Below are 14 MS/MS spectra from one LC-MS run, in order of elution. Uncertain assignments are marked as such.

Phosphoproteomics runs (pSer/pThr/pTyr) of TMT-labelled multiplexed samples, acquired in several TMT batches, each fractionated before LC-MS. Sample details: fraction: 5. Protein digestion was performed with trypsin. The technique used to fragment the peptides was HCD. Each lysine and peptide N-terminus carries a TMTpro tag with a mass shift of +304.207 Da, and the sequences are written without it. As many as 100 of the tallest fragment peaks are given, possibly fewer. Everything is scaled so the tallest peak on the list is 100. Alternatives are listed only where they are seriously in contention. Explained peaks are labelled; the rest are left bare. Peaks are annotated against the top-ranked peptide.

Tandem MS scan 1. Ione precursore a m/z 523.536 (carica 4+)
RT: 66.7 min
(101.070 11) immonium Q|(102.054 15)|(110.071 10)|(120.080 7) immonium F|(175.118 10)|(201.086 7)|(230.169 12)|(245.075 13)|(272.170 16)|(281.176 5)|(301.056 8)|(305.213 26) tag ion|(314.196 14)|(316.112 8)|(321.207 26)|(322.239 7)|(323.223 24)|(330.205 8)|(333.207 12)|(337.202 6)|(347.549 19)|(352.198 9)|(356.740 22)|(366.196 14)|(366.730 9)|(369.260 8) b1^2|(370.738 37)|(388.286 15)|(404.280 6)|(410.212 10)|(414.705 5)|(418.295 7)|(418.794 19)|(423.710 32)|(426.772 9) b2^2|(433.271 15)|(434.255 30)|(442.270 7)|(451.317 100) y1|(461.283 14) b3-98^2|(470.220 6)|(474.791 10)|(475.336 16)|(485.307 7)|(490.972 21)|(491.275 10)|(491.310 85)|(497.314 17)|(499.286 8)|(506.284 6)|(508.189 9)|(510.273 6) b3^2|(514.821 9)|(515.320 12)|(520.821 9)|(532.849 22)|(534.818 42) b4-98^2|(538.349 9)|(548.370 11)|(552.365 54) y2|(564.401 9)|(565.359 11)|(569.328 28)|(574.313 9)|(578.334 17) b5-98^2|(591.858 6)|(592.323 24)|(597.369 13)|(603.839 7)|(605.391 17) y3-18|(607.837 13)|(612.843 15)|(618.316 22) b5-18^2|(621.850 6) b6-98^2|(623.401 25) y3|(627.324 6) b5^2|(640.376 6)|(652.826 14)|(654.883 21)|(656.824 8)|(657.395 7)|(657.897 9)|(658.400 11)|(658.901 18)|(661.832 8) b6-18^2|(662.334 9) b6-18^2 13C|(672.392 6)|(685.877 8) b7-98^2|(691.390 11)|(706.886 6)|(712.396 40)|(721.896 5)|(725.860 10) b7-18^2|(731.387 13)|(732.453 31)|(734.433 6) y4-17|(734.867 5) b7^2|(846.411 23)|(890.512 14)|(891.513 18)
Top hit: KDS[Phospho]FSSQATK
Confidence: 0.99

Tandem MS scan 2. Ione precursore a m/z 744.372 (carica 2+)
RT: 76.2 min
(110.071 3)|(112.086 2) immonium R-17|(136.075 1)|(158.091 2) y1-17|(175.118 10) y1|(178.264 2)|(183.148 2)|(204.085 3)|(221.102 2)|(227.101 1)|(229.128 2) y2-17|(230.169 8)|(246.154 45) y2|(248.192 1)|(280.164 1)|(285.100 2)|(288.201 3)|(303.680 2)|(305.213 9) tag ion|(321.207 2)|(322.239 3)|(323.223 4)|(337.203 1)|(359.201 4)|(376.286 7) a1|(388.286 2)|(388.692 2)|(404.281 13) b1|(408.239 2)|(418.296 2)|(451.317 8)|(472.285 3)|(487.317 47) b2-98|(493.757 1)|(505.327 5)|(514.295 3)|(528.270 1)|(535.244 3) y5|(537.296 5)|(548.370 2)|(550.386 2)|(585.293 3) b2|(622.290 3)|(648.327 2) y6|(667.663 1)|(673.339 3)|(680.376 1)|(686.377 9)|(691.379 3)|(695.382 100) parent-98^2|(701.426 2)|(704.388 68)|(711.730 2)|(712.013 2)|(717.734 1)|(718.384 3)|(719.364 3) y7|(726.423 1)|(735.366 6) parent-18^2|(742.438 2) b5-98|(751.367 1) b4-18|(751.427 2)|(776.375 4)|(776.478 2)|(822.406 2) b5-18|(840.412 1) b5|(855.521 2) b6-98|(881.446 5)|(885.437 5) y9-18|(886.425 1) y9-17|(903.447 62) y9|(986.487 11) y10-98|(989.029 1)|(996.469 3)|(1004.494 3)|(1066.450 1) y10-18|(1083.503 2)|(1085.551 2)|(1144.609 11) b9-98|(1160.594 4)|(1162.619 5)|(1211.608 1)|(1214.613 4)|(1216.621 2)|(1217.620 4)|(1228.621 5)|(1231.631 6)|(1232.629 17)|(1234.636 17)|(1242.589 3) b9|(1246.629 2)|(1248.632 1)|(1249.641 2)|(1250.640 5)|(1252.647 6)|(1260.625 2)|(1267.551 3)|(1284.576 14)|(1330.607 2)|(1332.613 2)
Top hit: VT[Phospho]PSALSSDAR
Confidence: 0.99

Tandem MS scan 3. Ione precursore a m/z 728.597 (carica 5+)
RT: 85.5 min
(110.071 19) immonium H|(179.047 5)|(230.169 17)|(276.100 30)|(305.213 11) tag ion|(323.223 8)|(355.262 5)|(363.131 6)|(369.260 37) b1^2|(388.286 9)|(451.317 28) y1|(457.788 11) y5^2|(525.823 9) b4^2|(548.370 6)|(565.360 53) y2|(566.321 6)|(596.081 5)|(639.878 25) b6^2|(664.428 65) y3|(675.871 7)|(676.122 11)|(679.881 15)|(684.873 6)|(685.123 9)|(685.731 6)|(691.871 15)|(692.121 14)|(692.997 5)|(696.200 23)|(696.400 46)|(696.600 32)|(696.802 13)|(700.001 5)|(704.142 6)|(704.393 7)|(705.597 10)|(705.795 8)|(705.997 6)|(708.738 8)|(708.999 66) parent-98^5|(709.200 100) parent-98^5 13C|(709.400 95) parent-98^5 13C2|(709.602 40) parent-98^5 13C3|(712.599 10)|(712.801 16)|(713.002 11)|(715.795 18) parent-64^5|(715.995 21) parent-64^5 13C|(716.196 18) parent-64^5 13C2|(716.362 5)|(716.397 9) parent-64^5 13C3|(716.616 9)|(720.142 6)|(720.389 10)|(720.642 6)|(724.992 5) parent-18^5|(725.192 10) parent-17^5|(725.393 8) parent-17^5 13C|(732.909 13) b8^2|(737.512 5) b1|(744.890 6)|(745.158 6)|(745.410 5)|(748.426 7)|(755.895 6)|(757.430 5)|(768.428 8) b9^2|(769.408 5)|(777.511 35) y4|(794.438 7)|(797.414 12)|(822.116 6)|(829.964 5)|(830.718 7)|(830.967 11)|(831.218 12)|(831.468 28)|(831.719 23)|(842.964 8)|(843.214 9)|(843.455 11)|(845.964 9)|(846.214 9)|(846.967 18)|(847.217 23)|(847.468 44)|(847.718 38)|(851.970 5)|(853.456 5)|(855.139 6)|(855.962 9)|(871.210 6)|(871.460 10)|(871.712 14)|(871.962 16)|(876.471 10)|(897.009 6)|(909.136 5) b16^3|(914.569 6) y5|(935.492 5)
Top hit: KPSELN[Deamidated]GEAS[Phospho]KSQEM[Oxidation]VHLVNK
Confidence: 0.85
Could also be: something unlisted (confidence 0.15)

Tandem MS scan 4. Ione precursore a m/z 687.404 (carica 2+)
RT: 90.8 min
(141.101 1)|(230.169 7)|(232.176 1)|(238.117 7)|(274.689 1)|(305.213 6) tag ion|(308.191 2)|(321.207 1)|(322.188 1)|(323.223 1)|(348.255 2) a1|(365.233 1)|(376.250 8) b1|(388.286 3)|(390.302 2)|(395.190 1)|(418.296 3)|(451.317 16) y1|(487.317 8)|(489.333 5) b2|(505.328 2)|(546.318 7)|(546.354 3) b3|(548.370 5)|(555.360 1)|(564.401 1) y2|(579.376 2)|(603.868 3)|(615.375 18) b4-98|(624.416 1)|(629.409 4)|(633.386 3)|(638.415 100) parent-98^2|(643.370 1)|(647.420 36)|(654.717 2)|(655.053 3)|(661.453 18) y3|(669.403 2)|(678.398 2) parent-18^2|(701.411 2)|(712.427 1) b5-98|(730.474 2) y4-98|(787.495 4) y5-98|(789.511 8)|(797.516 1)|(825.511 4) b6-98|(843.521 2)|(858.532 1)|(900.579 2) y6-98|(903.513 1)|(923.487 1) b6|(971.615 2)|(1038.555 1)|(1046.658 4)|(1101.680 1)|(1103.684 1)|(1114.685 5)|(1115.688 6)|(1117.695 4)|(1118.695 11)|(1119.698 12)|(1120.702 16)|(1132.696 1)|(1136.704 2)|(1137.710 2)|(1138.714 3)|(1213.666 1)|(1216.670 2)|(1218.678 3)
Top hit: ALGS[Phospho]PLK
Confidence: 0.99

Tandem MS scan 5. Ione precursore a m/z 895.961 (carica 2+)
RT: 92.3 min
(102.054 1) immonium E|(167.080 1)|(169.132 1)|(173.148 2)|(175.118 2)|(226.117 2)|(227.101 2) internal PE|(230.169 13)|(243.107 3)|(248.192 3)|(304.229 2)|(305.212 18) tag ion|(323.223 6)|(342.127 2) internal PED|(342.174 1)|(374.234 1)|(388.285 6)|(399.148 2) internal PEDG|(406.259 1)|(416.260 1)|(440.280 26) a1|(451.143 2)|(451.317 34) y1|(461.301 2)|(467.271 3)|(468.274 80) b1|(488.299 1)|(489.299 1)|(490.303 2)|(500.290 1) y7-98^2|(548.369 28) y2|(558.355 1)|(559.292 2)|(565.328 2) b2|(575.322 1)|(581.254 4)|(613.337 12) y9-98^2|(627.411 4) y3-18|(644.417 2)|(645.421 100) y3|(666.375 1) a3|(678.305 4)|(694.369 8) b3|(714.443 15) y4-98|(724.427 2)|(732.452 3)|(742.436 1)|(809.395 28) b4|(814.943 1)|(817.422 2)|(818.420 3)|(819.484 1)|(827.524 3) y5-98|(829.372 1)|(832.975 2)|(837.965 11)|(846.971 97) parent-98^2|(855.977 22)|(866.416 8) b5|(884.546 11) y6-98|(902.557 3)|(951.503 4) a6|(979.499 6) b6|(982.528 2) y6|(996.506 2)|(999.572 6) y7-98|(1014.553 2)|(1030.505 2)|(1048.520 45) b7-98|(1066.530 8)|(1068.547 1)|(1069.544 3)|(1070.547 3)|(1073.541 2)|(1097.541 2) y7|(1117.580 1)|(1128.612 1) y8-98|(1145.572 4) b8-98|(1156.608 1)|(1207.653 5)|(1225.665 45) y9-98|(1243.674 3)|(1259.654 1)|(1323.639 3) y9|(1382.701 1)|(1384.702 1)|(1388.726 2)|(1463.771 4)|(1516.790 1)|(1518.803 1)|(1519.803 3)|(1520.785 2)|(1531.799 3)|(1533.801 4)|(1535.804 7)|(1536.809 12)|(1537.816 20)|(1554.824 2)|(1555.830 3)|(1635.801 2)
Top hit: YPEDGLS[Phospho]PPK
Confidence: 0.99

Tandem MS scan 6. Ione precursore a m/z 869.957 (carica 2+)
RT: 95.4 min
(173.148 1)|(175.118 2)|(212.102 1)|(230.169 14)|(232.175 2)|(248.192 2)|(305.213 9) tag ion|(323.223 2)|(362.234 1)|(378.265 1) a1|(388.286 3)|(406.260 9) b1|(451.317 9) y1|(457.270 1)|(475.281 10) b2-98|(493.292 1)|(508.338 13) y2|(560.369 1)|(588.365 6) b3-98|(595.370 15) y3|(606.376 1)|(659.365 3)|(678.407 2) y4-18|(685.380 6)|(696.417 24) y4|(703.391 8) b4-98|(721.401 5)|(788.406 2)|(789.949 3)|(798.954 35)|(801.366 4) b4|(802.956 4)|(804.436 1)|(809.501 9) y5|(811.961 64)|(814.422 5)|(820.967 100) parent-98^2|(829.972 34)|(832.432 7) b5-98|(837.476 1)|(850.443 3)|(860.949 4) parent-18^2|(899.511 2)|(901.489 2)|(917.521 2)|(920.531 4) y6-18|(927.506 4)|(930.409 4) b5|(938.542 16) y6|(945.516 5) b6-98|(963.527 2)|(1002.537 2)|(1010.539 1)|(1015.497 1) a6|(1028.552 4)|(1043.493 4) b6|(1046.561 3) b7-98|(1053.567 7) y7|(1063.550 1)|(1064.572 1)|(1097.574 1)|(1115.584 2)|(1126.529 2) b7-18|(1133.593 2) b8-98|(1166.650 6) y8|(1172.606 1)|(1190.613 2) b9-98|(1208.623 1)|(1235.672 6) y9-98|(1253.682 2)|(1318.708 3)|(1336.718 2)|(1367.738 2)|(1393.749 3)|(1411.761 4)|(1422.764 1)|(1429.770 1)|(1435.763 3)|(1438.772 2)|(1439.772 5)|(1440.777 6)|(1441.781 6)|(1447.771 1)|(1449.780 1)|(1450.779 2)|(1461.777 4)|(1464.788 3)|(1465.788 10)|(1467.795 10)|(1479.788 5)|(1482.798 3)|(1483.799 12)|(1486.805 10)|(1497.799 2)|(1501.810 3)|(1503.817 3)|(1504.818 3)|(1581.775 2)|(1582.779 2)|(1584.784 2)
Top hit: TS[Phospho]LDEITSGK
Confidence: 0.98

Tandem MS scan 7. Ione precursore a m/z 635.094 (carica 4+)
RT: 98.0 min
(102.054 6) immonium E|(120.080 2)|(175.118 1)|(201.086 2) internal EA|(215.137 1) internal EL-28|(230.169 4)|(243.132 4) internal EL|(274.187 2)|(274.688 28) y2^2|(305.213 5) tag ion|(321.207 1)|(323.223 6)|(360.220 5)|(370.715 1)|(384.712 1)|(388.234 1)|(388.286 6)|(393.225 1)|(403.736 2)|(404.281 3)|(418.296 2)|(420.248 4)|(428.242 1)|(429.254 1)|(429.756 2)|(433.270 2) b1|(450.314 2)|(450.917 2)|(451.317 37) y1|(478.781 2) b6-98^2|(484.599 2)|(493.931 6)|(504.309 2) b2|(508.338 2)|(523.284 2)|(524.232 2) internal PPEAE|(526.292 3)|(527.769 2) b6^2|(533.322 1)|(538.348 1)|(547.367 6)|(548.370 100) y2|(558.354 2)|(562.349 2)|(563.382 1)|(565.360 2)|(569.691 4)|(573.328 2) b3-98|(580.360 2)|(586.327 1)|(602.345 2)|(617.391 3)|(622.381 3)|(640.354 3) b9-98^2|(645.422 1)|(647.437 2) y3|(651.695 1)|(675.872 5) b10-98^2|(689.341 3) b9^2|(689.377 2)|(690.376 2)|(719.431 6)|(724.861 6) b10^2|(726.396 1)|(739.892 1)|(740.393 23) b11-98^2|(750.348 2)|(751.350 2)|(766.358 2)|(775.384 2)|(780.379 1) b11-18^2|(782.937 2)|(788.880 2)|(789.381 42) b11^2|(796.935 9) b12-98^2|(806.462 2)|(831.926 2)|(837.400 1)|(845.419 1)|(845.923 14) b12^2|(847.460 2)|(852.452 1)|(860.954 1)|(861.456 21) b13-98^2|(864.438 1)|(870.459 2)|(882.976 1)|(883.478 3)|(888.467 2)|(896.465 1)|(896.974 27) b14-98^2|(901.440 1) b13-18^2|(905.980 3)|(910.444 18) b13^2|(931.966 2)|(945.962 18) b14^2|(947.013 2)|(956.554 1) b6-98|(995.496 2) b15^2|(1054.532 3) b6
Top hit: QAS[Phospho]LNRPPEAELEAVPK
Confidence: 0.98

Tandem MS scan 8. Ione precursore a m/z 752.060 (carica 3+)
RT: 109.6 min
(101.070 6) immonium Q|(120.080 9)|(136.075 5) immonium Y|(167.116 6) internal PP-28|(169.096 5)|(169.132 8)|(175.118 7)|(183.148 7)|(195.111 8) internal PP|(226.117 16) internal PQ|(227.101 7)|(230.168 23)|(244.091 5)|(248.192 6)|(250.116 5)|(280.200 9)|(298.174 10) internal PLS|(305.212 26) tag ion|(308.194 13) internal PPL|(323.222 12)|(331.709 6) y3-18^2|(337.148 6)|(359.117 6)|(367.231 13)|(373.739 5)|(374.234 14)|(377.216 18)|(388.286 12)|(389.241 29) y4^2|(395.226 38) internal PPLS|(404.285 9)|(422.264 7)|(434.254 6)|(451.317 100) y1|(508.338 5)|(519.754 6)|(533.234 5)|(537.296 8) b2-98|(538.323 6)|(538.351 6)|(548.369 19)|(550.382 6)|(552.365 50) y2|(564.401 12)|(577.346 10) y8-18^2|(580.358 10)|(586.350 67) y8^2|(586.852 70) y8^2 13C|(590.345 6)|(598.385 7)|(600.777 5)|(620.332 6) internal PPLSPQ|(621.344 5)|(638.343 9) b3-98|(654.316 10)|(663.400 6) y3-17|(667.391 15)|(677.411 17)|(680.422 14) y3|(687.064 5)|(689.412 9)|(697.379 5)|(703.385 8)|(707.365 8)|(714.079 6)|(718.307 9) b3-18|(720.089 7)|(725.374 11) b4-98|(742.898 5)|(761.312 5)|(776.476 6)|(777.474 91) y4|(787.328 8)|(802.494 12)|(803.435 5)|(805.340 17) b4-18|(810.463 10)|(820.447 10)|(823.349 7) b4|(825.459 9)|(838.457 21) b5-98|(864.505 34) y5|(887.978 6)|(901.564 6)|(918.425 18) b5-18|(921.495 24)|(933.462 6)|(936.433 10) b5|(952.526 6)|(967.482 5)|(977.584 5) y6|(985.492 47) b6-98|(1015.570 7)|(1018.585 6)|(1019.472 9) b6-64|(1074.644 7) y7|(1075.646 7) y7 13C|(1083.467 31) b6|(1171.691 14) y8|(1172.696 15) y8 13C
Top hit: S[Phospho]YTSLM[Oxidation]PPLSPQTK
Confidence: 0.95

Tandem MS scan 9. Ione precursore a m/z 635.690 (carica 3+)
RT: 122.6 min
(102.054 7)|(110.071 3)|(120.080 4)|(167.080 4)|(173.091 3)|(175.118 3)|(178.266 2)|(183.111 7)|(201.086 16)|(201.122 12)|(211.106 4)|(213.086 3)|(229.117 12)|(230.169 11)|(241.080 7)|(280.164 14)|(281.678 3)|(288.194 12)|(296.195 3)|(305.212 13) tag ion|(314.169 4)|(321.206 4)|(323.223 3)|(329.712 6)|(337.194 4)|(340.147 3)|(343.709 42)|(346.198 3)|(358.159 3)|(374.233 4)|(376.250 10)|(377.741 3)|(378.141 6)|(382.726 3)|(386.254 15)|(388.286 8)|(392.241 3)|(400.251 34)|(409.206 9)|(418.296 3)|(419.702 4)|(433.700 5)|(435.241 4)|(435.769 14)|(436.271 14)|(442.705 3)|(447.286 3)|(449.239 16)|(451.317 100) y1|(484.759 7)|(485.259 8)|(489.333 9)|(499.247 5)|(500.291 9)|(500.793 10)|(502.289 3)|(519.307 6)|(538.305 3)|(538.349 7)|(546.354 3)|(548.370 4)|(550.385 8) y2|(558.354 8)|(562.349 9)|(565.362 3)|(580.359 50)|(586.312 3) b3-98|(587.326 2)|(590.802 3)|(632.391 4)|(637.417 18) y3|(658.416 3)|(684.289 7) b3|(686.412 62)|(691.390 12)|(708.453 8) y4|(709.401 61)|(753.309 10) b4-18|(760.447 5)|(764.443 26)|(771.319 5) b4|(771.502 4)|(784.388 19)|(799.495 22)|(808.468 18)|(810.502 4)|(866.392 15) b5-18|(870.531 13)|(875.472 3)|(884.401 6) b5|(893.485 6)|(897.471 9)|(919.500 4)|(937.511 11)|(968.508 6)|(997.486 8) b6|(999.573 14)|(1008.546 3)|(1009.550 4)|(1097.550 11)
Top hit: S[Phospho]PDSILVTASVK
Confidence: 0.60
Could also be: something unlisted (confidence 0.40)

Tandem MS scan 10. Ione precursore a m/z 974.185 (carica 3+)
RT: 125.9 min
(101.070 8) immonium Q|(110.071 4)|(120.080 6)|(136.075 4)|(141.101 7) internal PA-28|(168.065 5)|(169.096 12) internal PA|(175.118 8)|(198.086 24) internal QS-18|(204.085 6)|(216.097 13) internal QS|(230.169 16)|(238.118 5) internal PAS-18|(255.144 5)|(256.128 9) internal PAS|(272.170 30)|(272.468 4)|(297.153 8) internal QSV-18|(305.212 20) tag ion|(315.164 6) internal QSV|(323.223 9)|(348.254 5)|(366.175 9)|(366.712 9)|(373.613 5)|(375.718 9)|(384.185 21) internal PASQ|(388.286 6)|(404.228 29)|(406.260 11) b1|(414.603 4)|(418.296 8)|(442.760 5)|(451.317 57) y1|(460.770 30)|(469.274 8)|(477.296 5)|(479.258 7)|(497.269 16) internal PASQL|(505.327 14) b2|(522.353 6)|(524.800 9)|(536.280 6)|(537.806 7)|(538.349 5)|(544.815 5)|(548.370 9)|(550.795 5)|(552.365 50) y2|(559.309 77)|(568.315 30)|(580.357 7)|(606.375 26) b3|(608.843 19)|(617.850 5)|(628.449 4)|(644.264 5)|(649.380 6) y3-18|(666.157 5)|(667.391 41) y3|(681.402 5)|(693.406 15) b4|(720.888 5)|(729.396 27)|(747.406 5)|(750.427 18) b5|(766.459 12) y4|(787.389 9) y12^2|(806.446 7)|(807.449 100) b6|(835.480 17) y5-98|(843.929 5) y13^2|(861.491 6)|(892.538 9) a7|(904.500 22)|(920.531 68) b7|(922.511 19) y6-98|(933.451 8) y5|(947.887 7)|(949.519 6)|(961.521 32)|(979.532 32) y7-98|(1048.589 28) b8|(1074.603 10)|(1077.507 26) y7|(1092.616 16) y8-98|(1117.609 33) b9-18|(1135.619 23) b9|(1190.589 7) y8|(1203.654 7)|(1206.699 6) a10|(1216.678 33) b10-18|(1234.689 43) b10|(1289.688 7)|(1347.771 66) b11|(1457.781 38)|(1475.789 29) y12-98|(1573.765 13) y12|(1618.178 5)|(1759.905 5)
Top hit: TVTSGGIQSVLPASQLGSS[Phospho]VDTK
Confidence: 0.95

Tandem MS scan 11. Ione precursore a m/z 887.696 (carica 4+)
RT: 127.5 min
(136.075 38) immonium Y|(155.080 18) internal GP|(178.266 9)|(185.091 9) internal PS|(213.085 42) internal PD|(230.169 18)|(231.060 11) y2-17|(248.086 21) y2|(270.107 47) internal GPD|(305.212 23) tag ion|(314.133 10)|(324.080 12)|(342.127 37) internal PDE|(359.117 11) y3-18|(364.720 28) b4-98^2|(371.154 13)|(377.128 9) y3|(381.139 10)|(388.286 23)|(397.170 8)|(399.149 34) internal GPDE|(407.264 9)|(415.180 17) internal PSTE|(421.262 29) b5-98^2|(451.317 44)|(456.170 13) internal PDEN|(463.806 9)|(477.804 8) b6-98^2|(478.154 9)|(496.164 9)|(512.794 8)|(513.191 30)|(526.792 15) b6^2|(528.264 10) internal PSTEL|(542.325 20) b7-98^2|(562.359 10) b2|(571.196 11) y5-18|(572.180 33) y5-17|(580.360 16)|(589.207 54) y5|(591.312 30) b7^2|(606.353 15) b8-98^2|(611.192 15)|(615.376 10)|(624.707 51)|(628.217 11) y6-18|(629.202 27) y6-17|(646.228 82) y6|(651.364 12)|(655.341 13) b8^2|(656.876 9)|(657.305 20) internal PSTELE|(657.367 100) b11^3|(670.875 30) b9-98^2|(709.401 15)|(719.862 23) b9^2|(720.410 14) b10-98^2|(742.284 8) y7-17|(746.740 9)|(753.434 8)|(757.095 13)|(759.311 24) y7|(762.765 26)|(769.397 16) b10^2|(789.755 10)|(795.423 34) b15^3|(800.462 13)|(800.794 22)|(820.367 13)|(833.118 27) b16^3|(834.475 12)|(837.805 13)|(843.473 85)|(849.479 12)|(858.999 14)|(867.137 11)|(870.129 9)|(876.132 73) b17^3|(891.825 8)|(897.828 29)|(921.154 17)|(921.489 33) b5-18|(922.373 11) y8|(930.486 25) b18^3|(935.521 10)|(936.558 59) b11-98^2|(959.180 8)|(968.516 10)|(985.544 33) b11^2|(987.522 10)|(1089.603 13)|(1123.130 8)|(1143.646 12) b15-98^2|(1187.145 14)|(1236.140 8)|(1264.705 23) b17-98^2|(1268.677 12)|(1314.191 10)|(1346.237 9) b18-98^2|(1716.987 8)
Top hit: RTPS[Phospho]LLEQEVKPSTELEYLGPDEND
Confidence: 0.90
Could also be: RT[Phospho]PSLLEQEVKPSTELEYLGPDEND (confidence 0.05)

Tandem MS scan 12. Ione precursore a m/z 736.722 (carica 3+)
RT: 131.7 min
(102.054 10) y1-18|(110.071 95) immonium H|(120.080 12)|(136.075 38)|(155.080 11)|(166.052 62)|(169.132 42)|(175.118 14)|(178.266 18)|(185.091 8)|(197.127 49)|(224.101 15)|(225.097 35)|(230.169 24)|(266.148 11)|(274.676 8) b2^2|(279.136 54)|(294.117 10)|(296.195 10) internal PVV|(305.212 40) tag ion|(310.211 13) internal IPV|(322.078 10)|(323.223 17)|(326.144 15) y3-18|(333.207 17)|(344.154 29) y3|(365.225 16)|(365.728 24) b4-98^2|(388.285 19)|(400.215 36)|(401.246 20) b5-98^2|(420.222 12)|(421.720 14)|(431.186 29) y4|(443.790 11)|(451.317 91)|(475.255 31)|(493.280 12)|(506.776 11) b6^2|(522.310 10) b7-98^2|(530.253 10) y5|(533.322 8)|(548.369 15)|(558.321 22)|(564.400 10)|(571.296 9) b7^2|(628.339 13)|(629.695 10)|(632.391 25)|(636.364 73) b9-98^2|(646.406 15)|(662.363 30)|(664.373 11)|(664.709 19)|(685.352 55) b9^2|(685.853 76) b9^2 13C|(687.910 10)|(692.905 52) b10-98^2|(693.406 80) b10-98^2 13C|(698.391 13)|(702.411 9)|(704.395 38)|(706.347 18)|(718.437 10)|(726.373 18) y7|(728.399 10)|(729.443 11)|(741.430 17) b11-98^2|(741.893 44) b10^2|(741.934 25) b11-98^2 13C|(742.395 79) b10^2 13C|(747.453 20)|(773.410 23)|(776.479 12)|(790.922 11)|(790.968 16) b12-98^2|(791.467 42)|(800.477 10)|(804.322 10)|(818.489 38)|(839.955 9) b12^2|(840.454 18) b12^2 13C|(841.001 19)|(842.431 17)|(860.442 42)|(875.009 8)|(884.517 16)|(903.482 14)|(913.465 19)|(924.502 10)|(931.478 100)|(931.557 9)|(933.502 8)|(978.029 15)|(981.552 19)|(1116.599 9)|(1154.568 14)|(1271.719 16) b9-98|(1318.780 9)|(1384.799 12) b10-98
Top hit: SRLS[Phospho]AIEIDIPVVSHST
Confidence: 0.95

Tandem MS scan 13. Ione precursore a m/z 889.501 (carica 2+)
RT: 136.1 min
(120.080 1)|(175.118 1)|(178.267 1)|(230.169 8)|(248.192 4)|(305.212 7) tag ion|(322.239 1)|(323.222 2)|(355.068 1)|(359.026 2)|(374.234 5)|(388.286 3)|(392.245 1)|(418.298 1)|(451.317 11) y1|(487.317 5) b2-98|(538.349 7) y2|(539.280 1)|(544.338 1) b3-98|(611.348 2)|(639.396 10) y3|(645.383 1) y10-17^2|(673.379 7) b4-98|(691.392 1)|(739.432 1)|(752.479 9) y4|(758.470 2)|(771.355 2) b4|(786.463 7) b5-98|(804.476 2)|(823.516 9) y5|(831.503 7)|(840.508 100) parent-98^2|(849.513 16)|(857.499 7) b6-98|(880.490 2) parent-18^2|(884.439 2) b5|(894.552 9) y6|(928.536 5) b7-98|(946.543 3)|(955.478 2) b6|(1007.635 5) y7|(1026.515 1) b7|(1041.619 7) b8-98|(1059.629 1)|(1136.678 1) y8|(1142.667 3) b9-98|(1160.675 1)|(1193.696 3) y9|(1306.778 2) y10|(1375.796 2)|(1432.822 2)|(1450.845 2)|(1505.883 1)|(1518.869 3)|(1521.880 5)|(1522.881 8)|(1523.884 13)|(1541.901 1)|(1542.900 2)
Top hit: S[Phospho]LGEIAALTSK
Confidence: 0.98

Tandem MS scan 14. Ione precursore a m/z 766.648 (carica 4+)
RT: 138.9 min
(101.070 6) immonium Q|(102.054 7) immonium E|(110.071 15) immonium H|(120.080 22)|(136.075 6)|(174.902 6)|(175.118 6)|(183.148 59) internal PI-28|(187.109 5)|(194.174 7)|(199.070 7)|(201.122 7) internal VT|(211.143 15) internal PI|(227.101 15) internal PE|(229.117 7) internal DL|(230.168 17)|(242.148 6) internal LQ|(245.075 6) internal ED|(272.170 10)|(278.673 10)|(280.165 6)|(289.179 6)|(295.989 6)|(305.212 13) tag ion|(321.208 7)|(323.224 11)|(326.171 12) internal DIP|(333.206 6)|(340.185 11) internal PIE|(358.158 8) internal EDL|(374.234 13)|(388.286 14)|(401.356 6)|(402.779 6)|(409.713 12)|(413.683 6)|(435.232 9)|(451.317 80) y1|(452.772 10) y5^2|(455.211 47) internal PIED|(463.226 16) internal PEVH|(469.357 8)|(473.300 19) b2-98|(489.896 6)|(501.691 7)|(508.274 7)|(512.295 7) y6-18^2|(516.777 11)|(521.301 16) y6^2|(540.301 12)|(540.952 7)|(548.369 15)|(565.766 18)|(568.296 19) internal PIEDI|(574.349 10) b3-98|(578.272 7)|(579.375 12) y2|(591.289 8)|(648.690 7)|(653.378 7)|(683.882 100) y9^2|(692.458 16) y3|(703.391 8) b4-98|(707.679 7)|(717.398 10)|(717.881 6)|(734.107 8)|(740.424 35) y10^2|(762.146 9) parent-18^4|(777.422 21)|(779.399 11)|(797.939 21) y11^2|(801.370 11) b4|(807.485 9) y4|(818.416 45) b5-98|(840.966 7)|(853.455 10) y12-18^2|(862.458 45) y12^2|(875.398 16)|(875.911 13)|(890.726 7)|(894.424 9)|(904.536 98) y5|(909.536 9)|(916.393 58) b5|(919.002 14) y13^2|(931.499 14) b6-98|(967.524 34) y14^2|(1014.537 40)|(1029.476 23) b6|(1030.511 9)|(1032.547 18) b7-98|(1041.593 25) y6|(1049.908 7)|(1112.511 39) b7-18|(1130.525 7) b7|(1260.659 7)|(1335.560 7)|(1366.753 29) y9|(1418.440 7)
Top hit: S[Phospho]VTEDLTPIEDIPEVHPDLQK
Confidence: 0.90
Could also be: SVT[Phospho]EDLTPIEDIPEVHPDLQK (confidence 0.05)